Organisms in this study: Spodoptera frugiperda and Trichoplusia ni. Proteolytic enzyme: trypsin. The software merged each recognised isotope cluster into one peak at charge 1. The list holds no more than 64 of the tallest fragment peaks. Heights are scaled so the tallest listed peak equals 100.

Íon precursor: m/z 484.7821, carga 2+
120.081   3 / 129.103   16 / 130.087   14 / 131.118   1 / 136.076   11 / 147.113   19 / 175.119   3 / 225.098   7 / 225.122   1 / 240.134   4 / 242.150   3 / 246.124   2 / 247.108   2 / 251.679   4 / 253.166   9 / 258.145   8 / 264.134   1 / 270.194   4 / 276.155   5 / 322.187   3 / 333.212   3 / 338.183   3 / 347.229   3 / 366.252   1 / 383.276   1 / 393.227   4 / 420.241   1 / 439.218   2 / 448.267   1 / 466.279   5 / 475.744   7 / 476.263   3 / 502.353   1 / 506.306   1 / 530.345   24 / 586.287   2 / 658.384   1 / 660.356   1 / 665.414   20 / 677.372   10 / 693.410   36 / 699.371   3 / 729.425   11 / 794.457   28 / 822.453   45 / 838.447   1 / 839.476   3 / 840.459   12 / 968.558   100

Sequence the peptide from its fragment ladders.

With m/z 484.7821 and charge 2+, the precursor has a neutral mass of 967.550 Da.

Reading the y ions from the C-terminus, with water plus a proton (19.018) as the start:
y1 147.113: +128.095 = K
y2 276.155: +129.042 = E
y3 439.218: +163.063 = Y
y4 586.287: +147.069 = F
y5 699.371: +113.084 = L/I
From the last y ion to the intact peptide (MH+): 269.19 = a gap that fits L/I + R (order open)

b series, read from the N-terminus, beginning at a proton (1.007):
b2 270.194: +269.187 = a gap that fits L/I + R (order open)
b3 383.276: +113.082 = L/I
b4 530.345: +147.069 = F
b5 693.410: +163.065 = Y
b6 822.453: +129.043 = E
Last b ion to whole peptide (MH+, less water): 128.09 = K

Putting the steps together: <269.187>LFYEK. This is not a full sequence. Mass does not tell L from I, so L stands for either.

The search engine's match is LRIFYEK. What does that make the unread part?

269.187 = LR (calculated 269.185)
The whole peptide comes to 967.549 Da, against 967.550 measured.

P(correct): 99%
Assigned peaks:
m/z 968.558: parent
m/z 822.453: b6
m/z 693.410: b5
m/z 794.457: a6
m/z 530.345: b4
m/z 665.414: a5
m/z 147.113: y1
m/z 129.103: y1-H2O
m/z 130.087: y1-NH3
m/z 136.076: Y immonium
m/z 253.166: b2-NH3
m/z 258.145: y2-H2O
m/z 276.155: y2
m/z 270.194: b2
m/z 699.371: y5
m/z 120.081: F immonium
m/z 476.263: parent-NH3++
m/z 586.287: y4
m/z 439.218: y3
m/z 502.353: a4
m/z 383.276: b3
m/z 366.252: b3-NH3
m/z 838.447: y6-NH3